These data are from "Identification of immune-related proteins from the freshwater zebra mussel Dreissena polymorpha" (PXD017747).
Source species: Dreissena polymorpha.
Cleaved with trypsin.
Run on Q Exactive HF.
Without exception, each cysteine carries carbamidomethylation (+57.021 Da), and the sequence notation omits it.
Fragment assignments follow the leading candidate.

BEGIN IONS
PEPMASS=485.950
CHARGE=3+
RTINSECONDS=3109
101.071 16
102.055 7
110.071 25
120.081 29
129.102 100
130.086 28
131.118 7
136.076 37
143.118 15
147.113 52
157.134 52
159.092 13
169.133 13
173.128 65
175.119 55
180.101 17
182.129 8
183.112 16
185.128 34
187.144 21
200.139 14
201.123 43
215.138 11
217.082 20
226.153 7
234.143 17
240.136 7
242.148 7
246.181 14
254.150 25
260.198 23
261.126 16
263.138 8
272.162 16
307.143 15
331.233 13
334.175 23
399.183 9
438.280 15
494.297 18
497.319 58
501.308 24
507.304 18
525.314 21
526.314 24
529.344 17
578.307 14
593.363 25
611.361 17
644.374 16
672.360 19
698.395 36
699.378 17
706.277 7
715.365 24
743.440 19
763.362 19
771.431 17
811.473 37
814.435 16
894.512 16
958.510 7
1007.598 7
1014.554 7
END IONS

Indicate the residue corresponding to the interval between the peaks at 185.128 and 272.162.
Delta = 87.034; match: serine (S) (residue mass 87.032).

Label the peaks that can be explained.
175.12 → y1
497.32 → y4
611.36 → y5
698.40 → y6
811.47 → y7
958.51 → y8
185.13 → b2
272.16 → b3
894.51 → y8-CH4SO
1007.60 → y9-CH4SO
254.15 → b3-H2O
157.13 → a2

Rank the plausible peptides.
LASLLM(+15.99)LSNPPKR
Reliability: almost certain

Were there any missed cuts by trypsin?
Yes; the enzyme missed 1, after K12.

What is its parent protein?
Eukaryotic translation initiation factor 3 subunit A (DPMN_164992, A0A9D4EW33), residues 355 to 367.